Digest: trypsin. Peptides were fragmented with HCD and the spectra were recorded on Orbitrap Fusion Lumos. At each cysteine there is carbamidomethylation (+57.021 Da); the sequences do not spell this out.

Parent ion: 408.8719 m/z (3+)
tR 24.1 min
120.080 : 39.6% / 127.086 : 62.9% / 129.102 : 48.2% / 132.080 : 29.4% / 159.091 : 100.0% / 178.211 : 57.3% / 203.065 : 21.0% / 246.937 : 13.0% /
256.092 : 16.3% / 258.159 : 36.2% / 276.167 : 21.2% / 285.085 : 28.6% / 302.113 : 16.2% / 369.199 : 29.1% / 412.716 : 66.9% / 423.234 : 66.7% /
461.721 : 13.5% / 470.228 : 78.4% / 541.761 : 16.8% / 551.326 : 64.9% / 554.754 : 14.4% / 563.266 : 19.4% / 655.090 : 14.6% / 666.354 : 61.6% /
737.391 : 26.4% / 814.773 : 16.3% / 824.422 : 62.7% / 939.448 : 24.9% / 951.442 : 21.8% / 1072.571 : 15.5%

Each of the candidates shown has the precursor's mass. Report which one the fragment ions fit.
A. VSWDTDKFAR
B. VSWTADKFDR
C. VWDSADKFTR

The answer is C, VWDSADKFTR.

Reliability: near certain, 99%
Assignments: 159.091: imm(W), 470.228: y8^2, 412.716: y7^2, 423.234: y3, 551.326: y4, 824.422: y7, 666.354: y5, 120.080: imm(F), 258.159: a2, 369.199: y6^2, 737.391: y6, 939.448: y8, 276.167: y2, 203.065: internal DS, 563.266: y9^2, 302.113: internal WD, 554.754: y9-17^2